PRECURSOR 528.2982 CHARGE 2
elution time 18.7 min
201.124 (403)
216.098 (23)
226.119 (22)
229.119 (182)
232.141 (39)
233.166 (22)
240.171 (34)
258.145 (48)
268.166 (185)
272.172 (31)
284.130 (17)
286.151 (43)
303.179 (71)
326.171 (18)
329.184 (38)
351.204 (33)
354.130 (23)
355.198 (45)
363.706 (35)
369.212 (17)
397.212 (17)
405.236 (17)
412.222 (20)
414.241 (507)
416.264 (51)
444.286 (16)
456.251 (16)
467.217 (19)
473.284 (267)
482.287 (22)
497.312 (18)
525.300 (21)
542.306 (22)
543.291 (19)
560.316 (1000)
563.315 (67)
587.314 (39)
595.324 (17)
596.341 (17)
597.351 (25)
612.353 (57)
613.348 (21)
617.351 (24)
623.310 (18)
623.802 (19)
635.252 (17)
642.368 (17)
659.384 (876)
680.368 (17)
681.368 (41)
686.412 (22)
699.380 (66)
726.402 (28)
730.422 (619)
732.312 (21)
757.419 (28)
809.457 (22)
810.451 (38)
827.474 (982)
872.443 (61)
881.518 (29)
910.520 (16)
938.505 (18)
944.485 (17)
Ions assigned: y2 = 232.141 | y3 = 303.179 | y4 = 416.264 | y5 = 473.284 | y6 = 560.316 | y7 = 659.384 | y8 = 730.422 | y9 = 827.474 | y9 2+ = 414.241 | b2 = 229.119 | b3 = 326.171 | b4 = 397.212 | y3-NH3 = 286.151 | y6-H2O = 542.306 | y6-NH3 = 543.291 | y9-H2O = 809.457 | y9-NH3 = 810.451 | y9-H2O 2+ = 405.236 | y10-H2O = 938.505 | a2 = 201.124 | a4 = 369.212 | AVS internal = 258.145 | PAV internal = 268.166 | SGLA internal = 329.184 | PAVS internal = 355.198 | PAVSG internal = 412.222
Putative IDs:
1) VEPAVSGLAGR (99%)
Error: +4.5 ppm; Explained intensity: 84%; Bond coverage: 8 of 10; Taxon: Galleria mellonella; Observed mass: 1054.582 Da

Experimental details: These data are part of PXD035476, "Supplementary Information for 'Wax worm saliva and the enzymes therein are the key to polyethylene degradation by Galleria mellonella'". The sample under study is from Galleria mellonella. The study asks whether wax worm (Galleria mellonella larva) saliva and its enzymes oxidize and depolymerize polyethylene. Saliva proteins were profiled by shotgun proteomics, and fractions from size exclusion and ion exchange chromatography were analysed to narrow down candidate oxidases. enzyme=trypsin. Instrument used: Q Exactive HF.